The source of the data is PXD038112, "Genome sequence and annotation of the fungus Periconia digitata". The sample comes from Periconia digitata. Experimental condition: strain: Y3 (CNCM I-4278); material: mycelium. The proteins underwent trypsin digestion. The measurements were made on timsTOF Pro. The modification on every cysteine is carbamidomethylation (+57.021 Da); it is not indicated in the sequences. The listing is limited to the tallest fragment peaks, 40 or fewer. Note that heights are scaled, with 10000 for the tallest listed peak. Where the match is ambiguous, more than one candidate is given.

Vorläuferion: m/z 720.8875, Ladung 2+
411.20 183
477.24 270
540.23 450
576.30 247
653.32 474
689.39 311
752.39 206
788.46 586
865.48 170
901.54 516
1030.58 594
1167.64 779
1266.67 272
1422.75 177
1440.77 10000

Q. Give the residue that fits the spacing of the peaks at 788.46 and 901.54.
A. Measured gap 113.08 versus residue mass 113.08: a match to leucine or isoleucine (L/I).

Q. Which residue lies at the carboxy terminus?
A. Arginine, written R.

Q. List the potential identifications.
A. SSVHEIVLVGGSTR
Chance of being right: 99%

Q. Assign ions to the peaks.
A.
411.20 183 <b4>
477.24 270 <y5>
540.23 450 <b5>
576.30 247 <y6>
653.32 474 <b6>
689.39 311 <y7>
752.39 206 <b7>
788.46 586 <y8>
865.48 170 <b8>
901.54 516 <y9>
1030.58 594 <y10>
1167.64 779 <y11>
1266.67 272 <b13>
1422.75 177 <none>
1440.77 10000 <precursor>

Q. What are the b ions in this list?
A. b4, b5, b6, b7, b8 and b13.

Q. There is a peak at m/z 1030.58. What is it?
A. m/z 1030.58: y10, the last 10 residues (EIVLVGGSTR), charge 1+.